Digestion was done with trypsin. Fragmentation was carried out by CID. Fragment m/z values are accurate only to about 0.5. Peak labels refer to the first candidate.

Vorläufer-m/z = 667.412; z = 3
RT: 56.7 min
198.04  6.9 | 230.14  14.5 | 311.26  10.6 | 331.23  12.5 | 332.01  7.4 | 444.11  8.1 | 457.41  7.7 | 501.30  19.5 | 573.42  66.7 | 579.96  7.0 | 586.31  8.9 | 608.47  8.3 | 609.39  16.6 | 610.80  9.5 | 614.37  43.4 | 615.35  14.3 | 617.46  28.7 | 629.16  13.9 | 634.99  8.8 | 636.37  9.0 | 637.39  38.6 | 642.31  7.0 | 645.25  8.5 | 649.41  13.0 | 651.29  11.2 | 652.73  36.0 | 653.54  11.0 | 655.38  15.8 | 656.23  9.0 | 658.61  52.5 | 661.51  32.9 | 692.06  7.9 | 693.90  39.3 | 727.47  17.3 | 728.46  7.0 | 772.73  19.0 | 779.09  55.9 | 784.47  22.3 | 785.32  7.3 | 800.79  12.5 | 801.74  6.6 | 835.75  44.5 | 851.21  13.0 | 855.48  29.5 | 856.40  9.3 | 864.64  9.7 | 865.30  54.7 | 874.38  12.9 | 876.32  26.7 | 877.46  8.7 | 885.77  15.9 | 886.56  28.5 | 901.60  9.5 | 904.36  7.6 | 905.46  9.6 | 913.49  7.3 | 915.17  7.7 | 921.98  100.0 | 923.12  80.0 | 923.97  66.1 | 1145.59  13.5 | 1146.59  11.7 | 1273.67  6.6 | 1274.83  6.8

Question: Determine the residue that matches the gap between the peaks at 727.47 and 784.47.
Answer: The residue mass of glycine (G) is 57.02, which matches the gap of 57.00.

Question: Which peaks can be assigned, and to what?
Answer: 573.42 (y8²⁺) | 779.09 (y13²⁺) | 865.30 (b13²⁺) | 835.75 (y14²⁺) | 614.37 (b4) | 693.90 (y11²⁺) | 637.39 (y10²⁺) | 661.51 (precursor-H2O³⁺) | 855.48 (b7) | 784.47 (b6) | 501.30 (b3) | 772.73 (b11²⁺) | 727.47 (b5) | 615.35 (b4 13C) | 1145.59 (y8) | 331.23 (b1) | 1146.59 (y8 13C) | 901.60 (y6) | 856.40 (b7 13C) | 785.32 (b6 13C) | 913.49 (b14²⁺) | 728.46 (b5 13C) | 1273.67 (y10)

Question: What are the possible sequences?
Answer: {"(+229.16)-TIGIIGAPFSK(+229.16)GQPR": "near certain, 99%"}

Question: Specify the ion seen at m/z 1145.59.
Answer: It is y8 at m/z 1145.59: the last 8 residues (PFSKGQPR), charge 1+.